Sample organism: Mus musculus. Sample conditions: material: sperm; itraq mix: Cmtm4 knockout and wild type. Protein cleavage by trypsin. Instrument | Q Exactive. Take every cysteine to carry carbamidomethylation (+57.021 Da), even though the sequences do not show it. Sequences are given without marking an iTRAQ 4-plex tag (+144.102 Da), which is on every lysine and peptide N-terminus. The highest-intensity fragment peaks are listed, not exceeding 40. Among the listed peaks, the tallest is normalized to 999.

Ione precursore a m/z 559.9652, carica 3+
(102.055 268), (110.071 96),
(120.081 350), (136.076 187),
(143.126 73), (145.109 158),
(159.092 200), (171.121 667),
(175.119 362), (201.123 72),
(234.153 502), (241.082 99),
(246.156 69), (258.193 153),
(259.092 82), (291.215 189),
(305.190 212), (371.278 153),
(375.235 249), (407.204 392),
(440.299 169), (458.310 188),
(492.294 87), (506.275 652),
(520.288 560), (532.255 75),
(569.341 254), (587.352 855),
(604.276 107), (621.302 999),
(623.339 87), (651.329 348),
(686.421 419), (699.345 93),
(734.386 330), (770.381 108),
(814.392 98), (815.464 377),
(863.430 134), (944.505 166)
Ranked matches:
1) LLSEVEELN[+0.9840]MSLR	almost certain, 99%
Modifications: deamidation on N9 | Molecular formula: C69[13C]3H124N17[15N]O25S | Calculated monoisotopic mass: 1676.8777 Da | Matched intensity: 59% | Protein: Tektin-4 (Tekt4, Q149S1) | Protein's organism: Mus musculus | Order not fixed by the main ion series: S11-L12
Peak annotations:
(102.055 268) Imm-E, (110.071 96) none,
(120.081 350) none, (136.076 187) none,
(143.126 73) none, (145.109 158) tag ion,
(159.092 200) none, (171.121 667) none,
(175.119 362) y1, (201.123 72) internal-LS,
(234.153 502) none, (241.082 99) internal-EE-18,
(246.156 69) none, (258.193 153) b1,
(259.092 82) internal-EE, (291.215 189) none,
(305.190 212) none, (371.278 153) b2,
(375.235 249) y3, (407.204 392) none,
(440.299 169) b3-18, (458.310 188) b3,
(492.294 87) none, (506.275 652) y4,
(520.288 560) none, (532.255 75) none,
(569.341 254) b4-18, (587.352 855) b4,
(604.276 107) y5-17, (621.302 999) y5,
(623.339 87) none, (651.329 348) none,
(686.421 419) b5, (699.345 93) none,
(734.386 330) y6, (770.381 108) none,
(814.392 98) none, (815.464 377) b6,
(863.430 134) y7, (944.505 166) b7